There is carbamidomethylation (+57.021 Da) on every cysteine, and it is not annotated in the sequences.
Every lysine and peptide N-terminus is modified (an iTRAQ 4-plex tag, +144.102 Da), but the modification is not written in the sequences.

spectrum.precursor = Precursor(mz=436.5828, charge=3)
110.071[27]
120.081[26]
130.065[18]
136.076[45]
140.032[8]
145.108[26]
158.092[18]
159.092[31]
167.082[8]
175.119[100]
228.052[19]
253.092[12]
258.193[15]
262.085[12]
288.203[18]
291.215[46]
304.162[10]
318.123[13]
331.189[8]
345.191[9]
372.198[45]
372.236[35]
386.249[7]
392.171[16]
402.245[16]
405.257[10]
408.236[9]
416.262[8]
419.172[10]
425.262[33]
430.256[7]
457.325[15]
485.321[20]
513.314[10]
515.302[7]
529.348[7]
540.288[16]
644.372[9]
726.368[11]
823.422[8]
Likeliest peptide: LNIPWDHIR (0.99)
Molecular formula: C58[13C]3H94N17[15N]O14 | Error: -0.2 ppm | Explained intensity: 52% | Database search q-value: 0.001 | Measured neutral mass: 1306.727 Da | Order not fixed by the main ion series: none
Marked peaks: {"imm. H": 110.071, "tag ion": 145.108, "y1-NH3": 158.092, "imm. W": 159.092, "y1": 175.119, "int(DH)": 253.092, "b1": 258.193, "y2": 288.203, "b2": 372.236, "y3-NH3": 408.236, "y3": 425.262, "a3": 457.325, "b3": 485.321, "y4": 540.288, "y5": 726.368, "y6": 823.422}

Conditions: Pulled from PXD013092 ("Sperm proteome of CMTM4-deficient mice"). The sample is from Mus musculus. Sample details: material: sperm; itraq mix: Cmtm4 knockout and wild type. Digestion: trypsin. Instrument used: Q Exactive.